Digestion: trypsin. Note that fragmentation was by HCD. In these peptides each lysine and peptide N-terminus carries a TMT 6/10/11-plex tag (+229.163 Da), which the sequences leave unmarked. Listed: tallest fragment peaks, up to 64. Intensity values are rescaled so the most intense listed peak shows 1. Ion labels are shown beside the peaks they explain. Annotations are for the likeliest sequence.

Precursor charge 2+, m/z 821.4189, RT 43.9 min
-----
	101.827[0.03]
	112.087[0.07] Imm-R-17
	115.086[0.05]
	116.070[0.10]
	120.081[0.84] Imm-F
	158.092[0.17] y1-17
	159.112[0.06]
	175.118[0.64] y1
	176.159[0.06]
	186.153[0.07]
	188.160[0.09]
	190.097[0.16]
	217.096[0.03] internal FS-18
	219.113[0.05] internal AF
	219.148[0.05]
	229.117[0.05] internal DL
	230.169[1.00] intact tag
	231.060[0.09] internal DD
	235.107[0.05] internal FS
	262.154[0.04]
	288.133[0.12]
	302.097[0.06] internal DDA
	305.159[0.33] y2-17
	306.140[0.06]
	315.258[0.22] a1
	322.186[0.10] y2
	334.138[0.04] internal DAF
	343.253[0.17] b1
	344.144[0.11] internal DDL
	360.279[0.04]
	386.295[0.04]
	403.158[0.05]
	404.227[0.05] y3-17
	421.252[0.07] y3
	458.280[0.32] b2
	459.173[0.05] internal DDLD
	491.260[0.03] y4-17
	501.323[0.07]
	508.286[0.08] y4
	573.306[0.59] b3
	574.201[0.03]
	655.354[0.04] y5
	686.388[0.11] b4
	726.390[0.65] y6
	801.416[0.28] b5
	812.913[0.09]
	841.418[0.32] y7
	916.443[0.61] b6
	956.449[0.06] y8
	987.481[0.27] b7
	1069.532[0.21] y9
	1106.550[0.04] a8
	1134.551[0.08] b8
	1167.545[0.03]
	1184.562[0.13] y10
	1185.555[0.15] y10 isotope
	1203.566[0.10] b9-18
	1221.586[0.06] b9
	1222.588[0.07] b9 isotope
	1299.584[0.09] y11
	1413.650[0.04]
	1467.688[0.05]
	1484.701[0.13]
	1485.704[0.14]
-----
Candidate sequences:
* LDDLDDAFSVFR, fairly confident, 90%
Modified residues: only the fixed ones | Chemical formula: C71[13C]4H113N16[15N]O24 | Intensity explained: 84% | Bonds covered: 11 of 11